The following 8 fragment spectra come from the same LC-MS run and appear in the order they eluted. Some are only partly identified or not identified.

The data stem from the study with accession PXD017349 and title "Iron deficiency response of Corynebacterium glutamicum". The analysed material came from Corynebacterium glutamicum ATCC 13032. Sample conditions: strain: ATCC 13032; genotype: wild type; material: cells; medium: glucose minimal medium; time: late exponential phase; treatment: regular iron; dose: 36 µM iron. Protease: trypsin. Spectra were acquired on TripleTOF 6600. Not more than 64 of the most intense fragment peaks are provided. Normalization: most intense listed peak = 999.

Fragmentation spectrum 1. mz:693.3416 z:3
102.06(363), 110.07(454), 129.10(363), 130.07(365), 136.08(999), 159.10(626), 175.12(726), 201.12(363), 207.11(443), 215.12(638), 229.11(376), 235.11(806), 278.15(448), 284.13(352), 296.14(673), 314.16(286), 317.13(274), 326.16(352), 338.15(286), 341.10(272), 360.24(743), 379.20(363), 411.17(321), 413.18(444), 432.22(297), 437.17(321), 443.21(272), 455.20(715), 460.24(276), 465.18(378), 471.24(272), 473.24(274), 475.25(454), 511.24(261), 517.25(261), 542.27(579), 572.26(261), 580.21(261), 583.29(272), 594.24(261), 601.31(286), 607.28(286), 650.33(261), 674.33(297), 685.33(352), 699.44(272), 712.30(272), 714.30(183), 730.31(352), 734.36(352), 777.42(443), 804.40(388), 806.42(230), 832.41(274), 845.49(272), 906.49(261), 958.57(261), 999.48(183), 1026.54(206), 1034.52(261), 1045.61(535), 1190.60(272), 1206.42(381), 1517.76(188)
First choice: YAAPADEEWSIEKLDGKR
Assignment confidence: fairly confident
Also possible: -
Elemental formula: C92H140N24O31
Precursor mass error: -4.2 ppm
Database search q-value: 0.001
Source protein: ATP phosphoribosyltransferase (hisG, Q9Z472)
Ions assigned: 102.06: imm E, 136.08: imm Y, 207.11: a2, 278.15: a3, 360.24: y3, 475.25: y4, 845.49: y7, 958.57: y8, 1045.61: y9

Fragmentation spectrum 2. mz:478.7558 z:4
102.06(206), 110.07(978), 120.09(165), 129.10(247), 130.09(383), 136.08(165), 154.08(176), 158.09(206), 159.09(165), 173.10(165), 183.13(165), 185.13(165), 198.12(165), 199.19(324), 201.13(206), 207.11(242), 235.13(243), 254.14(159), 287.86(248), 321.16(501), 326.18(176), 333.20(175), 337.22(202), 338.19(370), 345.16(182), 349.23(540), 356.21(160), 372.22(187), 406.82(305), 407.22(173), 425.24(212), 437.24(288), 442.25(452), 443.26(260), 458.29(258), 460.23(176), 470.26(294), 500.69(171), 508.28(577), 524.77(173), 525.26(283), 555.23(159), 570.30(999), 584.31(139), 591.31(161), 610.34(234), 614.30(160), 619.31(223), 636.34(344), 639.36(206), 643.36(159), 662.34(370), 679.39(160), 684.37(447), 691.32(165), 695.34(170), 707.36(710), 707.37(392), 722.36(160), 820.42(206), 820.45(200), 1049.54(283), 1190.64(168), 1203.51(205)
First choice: RGVEQHLIDEVQAVYR
Assignment confidence: fairly confident
Also possible: -
Elemental formula: C83H134N26O26
Precursor mass error: -1.1 ppm
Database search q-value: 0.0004
Source protein: DNA-directed RNA polymerase subunit beta' (rpoC, Q8NT25)
Ions assigned: 102.06: imm E, 110.07: imm H, 136.08: imm Y, 158.09: y1-NH3, 338.19: y2, 508.28: y4, 524.77: b9 2+, 570.30: b5, 619.31: y5-NH3, 636.34: y5, 707.36: b6, 820.45: b7

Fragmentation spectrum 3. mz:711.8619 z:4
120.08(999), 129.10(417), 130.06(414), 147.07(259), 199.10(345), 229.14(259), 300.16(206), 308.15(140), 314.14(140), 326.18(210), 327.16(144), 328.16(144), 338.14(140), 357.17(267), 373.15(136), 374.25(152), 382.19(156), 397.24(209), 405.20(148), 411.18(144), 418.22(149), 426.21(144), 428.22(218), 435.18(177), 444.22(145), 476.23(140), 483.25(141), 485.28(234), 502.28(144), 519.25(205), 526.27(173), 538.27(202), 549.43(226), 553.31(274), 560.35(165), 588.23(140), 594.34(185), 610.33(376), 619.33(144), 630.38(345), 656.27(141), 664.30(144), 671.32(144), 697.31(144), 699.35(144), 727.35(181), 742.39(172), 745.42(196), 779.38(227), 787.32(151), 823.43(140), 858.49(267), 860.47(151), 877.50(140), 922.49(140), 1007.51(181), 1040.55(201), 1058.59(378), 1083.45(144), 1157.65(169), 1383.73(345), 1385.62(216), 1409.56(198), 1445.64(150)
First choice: SAFQTTDGTPVINEPEVEALDAGQVKK
Assignment confidence: tentative
Also possible: -
Ions assigned: 120.08: imm F, 357.17: int INE, 630.38: y6, 745.42: y7, 858.49: y8, 1040.55: y10-H2O, 1058.59: y10, 1157.65: y11, 1383.73: y13

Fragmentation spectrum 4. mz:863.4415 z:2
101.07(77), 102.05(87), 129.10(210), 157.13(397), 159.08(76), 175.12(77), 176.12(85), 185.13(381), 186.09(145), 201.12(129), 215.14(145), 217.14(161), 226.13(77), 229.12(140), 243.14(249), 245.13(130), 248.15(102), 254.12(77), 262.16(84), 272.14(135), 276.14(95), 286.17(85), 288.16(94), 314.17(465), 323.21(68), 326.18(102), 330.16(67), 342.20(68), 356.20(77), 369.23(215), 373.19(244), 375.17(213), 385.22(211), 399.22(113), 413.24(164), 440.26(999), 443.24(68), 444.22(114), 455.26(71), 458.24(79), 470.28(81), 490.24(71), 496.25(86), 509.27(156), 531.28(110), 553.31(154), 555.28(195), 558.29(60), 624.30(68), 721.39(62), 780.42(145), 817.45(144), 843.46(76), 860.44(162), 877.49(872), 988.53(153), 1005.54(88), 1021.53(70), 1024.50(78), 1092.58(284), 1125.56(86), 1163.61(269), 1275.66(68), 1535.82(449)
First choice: MKDILTDIQDGTFTK
Assignment confidence: fairly confident
Also possible: -
Elemental formula: C75H124N18O26S
Precursor mass error: +1.7 ppm
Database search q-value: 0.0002
Source protein: Ketol-acid reductoisomerase (NADP(+)) (ilvC, Q57179)
Ions assigned: 101.07: imm Q, 129.10: y1-H2O, 375.17: b3, 553.31: y5, 1024.50: y9, 1125.56: y10

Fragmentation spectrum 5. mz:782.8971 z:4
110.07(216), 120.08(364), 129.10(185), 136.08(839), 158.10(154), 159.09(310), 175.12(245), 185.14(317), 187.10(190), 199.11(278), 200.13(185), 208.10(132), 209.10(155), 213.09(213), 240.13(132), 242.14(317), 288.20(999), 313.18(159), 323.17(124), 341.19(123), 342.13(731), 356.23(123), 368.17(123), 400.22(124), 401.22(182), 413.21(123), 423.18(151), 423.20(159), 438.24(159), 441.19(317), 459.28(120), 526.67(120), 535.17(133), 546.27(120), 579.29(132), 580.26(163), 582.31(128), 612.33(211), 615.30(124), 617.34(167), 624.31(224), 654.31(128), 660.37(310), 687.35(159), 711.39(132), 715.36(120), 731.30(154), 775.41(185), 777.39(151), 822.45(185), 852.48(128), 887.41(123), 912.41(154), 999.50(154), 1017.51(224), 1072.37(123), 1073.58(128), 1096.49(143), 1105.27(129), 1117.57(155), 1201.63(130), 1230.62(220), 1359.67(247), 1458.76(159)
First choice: IQTSAAGVLVYPEPDEVENVEIDEKDIR
Assignment confidence: fairly confident
Also possible: -
Elemental formula: C136H218N34O50
Precursor mass error: +1.0 ppm
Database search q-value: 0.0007
Source protein: Peptide chain release factor 1 (prfA, Q8NR57)
Ions assigned: 136.08: imm Y, 175.12: y1, 288.20: y2, 342.13: int EPD, 413.21: b4-NH3, 441.19: int PDEV, 660.37: y5, 775.41: y6, 999.50: y8-H2O, 1017.51: y8, 1230.62: y10, 1359.67: y11, 1458.76: y12

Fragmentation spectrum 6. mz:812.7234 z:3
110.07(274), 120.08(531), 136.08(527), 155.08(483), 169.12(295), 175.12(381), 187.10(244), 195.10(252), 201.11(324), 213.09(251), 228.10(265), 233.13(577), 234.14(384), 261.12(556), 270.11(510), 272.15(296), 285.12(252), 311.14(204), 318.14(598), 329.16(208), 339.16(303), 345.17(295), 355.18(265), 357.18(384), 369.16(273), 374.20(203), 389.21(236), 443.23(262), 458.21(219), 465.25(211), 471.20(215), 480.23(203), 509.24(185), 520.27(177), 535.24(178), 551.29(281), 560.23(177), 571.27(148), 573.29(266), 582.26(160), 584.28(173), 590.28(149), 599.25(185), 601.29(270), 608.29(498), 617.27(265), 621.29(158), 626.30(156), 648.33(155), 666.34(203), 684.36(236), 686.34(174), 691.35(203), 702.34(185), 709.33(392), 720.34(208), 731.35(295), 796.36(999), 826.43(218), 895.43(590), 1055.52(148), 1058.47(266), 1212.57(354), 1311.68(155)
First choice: M(ox)LSETGLITFDPGYVSTGSTESK
Assignment confidence: fairly confident
Also possible: -
Elemental formula: C105H166N24O40S
Precursor mass error: +2.9 ppm
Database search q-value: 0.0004
Source protein: Citrate synthase (gltA, P42457)
Ions assigned: 120.08: imm F, 136.08: imm Y, 233.13: a2, 234.14: y2, 261.12: b2, 318.14: int PGY, 345.17: y3-H2O, 560.23: b5-H2O, 571.27: b6-CH4SO, 590.28: y6-H2O, 608.29: y6, 709.33: y7, 796.36: y8, 895.43: y9, 1212.57: y12

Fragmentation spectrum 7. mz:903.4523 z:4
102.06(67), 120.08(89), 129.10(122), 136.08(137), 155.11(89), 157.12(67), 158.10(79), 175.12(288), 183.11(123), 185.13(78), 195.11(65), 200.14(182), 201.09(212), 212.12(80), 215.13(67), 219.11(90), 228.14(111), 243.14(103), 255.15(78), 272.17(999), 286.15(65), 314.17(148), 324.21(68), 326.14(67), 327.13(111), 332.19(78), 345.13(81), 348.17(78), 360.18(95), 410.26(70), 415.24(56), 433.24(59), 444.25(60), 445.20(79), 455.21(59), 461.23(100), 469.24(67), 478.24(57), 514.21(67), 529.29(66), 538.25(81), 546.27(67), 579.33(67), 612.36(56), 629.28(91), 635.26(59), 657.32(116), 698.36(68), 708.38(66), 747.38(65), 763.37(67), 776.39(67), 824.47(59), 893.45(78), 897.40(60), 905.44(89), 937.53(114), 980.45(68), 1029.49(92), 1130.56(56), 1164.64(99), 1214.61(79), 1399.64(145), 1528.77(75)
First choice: LAADERLPMSEADLEAALADRHAFIGAAESQVSR
Assignment confidence: tentative
Also possible: -
Ions assigned: 120.08: imm F, 175.12: y1, 185.13: b2, 776.39: y7, 1399.64: b13, 1528.77: y14

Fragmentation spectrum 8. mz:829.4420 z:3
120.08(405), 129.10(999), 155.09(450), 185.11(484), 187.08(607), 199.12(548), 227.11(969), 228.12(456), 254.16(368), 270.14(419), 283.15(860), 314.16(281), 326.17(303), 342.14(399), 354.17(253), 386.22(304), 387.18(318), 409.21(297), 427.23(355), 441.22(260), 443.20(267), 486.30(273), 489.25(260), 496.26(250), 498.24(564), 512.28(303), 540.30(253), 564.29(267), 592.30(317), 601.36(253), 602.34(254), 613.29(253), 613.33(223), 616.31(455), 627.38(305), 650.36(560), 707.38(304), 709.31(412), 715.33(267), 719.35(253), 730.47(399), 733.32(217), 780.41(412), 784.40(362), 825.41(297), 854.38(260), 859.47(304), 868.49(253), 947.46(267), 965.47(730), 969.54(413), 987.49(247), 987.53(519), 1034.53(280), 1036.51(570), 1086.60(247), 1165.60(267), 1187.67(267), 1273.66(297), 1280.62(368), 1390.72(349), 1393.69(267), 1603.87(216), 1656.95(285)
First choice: KFPGQPEVTIDSTVEELREIAK
Assignment confidence: tentative
Also possible: -
Ions assigned: 120.08: imm F, 540.30: b5-H2O, 784.40: b7, 969.54: y8-H2O, 987.53: y8, 1086.60: y9, 1187.67: y10, 1603.87: y14